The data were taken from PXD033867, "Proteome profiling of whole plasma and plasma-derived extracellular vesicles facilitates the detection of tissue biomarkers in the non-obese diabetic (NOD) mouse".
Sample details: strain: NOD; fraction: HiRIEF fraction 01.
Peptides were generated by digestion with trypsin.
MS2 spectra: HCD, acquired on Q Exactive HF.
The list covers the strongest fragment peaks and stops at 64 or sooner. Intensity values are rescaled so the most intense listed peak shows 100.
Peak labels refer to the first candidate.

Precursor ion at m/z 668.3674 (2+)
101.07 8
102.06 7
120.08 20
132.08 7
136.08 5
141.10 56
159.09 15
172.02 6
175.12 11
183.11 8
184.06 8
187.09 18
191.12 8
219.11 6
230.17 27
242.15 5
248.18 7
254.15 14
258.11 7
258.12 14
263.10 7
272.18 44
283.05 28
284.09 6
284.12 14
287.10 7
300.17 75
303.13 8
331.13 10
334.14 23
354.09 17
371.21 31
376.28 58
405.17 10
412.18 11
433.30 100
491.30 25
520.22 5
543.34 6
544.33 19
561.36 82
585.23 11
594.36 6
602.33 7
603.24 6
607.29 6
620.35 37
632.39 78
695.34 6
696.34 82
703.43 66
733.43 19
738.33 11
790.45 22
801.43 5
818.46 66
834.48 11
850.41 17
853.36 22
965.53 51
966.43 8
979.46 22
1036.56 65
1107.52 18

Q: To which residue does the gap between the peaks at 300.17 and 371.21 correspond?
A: The step is 71.04; alanine (A) has residue mass 71.04 and matches it.

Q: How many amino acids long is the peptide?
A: It contains 10 residues.

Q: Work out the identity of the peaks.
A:
m/z 376.28: y1 +K[TMT6plex]
m/z 433.30: y2 +G
m/z 561.36: y3 +Q
m/z 632.39: y4 +A
m/z 703.43: y5 +A
m/z 818.46: y6 +D
m/z 965.53: y7 +F
m/z 1036.56: y8 +A
m/z 300.17: b2 +LW
m/z 371.21: b3 +A
m/z 543.34: y3-H2O
m/z 544.33: y3-NH3
m/z 801.43: y6-NH3
m/z 272.18: a2
m/z 191.12: int AF-CO
m/z 219.11: int AF
m/z 258.11: int DAA
m/z 258.12: int WA
m/z 263.10: int FD
m/z 334.14: int AFD
m/z 405.17: int AFDA
m/z 520.22: int WAFD
m/z 101.07: Q immonium
m/z 120.08: F immonium
m/z 159.09: W immonium
m/z 230.17: cleaved tag

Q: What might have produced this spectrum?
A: LWAFDAAQGK[TMT6plex], probability 99%

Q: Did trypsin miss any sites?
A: There are none.

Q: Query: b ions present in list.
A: b2 and b3.